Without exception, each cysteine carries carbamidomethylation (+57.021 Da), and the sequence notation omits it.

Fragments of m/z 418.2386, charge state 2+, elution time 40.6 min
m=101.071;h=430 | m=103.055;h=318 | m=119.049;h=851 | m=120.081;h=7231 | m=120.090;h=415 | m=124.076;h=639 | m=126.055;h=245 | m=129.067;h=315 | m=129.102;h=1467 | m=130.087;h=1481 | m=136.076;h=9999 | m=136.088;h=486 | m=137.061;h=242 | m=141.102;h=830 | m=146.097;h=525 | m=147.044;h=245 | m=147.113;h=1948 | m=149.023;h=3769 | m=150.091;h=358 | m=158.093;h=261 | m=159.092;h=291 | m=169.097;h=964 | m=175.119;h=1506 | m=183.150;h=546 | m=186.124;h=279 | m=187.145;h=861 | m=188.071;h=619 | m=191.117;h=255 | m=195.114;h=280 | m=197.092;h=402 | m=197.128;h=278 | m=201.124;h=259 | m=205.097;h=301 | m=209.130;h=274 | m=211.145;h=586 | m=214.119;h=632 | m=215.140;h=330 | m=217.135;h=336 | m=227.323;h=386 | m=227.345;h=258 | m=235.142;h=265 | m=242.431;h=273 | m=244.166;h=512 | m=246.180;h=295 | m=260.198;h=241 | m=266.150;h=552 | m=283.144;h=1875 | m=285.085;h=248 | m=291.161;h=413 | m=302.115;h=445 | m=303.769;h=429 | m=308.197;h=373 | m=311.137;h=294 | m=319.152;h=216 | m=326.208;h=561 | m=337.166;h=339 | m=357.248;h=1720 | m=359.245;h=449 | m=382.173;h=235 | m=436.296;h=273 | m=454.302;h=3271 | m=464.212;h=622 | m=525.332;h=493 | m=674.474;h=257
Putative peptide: YFAPPIK
Match probability: 98%
Mods: none
Molecular formula: C43H62N8O9
Theoretical neutral mass: 834.4640 Da
Bonds covered: 5 of 6
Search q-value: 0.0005
Protein match: Large ribosomal subunit protein uL16m (mRpL16, O46082)
Taxon: Drosophila melanogaster
Measured neutral mass: 834.463 Da
Stretches of unproven order: Y1-F2
Fragment annotation:
m=101.071;h=430 = unassigned | m=103.055;h=318 = unassigned | m=119.049;h=851 = unassigned | m=120.081;h=7231 = imm F | m=120.090;h=415 = unassigned | m=124.076;h=639 = unassigned | m=126.055;h=245 = unassigned | m=129.067;h=315 = unassigned | m=129.102;h=1467 = y1-H2O | m=130.087;h=1481 = y1-NH3 | m=136.076;h=9999 = imm Y | m=136.088;h=486 = unassigned | m=137.061;h=242 = unassigned | m=141.102;h=830 = internal-AP-CO | m=146.097;h=525 = unassigned | m=147.044;h=245 = unassigned | m=147.113;h=1948 = y1 | m=149.023;h=3769 = unassigned | m=150.091;h=358 = unassigned | m=158.093;h=261 = unassigned | m=159.092;h=291 = unassigned | m=169.097;h=964 = internal-AP | m=175.119;h=1506 = unassigned | m=183.150;h=546 = internal-PI-CO | m=186.124;h=279 = unassigned | m=187.145;h=861 = unassigned | m=188.071;h=619 = unassigned | m=191.117;h=255 = unassigned | m=195.114;h=280 = internal-PP | m=197.092;h=402 = unassigned | m=197.128;h=278 = unassigned | m=201.124;h=259 = unassigned | m=205.097;h=301 = unassigned | m=209.130;h=274 = unassigned | m=211.145;h=586 = internal-PI | m=214.119;h=632 = unassigned | m=215.140;h=330 = unassigned | m=217.135;h=336 = unassigned | m=227.323;h=386 = unassigned | m=227.345;h=258 = unassigned | m=235.142;h=265 = unassigned | m=242.431;h=273 = unassigned | m=244.166;h=512 = unassigned | m=246.180;h=295 = unassigned | m=260.198;h=241 = y2 | m=266.150;h=552 = internal-APP | m=283.144;h=1875 = a2 | m=285.085;h=248 = unassigned | m=291.161;h=413 = unassigned | m=302.115;h=445 = unassigned | m=303.769;h=429 = unassigned | m=308.197;h=373 = internal-PPI | m=311.137;h=294 = b2 | m=319.152;h=216 = unassigned | m=326.208;h=561 = unassigned | m=337.166;h=339 = unassigned | m=357.248;h=1720 = y3 | m=359.245;h=449 = unassigned | m=382.173;h=235 = b3 | m=436.296;h=273 = unassigned | m=454.302;h=3271 = y4 | m=464.212;h=622 = unassigned | m=525.332;h=493 = y5 | m=674.474;h=257 = unassigned

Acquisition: Taxon: Drosophila melanogaster. Digestion enzyme: trypsin. The measurements used Q Exactive as the mass spectrometer and HCD for fragmentation.